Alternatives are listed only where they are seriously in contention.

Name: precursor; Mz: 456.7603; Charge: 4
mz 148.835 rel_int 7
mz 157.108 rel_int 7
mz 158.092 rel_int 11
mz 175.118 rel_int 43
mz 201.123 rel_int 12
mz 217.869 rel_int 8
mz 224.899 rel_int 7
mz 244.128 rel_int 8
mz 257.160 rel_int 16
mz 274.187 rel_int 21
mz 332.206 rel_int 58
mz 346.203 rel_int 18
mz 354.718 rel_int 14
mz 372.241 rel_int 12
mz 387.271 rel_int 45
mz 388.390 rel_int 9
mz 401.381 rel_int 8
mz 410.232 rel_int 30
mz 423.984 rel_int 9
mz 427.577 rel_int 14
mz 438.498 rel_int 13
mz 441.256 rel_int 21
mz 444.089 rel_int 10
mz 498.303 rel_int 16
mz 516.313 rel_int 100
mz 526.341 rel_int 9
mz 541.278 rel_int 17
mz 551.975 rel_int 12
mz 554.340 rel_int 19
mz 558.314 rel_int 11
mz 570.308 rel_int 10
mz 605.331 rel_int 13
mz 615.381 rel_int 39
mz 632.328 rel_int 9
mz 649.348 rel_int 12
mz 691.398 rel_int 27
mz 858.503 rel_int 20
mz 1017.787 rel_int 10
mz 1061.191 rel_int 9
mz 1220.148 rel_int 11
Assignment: GLNRLHQFDKVEIVR, confident
Modifications: none
Theoretical neutral mass: 1823.0166 Da
Mass error: -2.5 ppm
Matched intensity: 68%
Bond coverage: 12 of 14
Neutral mass: 1823.012 Da
Order not shown by the fragments: G1-L2, N3-R4
Ion assignments:
* 175.118 = y1+
* 274.187 = y2+
* 387.271 = y3+
* 516.313 = y4+
* 615.381 = y5+
* 372.241 = y6++
* 858.503 = y7+
* 551.975 = y13+++
* 441.256 = b4+
* 554.340 = b5+
* 691.398 = b6+
* 346.203 = b6++
* 410.232 = b7++
* 541.278 = b9++
* 605.331 = b10++
* 157.108 = y1-H2O+
* 158.092 = y1-NH3+
* 498.303 = y4-H2O+
* 558.314 = y9-H2O++
* 257.160 = a3+
* 244.128 = internal DK

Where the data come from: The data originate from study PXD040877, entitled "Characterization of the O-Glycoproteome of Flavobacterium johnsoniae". The sample analysed here came from Flavobacterium johnsoniae UW101. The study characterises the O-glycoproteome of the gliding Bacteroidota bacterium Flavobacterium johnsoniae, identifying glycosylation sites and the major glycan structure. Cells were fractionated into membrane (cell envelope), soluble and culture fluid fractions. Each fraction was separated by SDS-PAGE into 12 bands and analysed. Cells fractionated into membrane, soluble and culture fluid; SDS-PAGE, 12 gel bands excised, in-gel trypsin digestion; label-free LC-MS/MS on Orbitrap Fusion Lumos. Experimental condition: strain: UW101; extract: SDS-PAGE gel bands, trypsin digest. The digestion used trypsin. Measured on Orbitrap Fusion Lumos.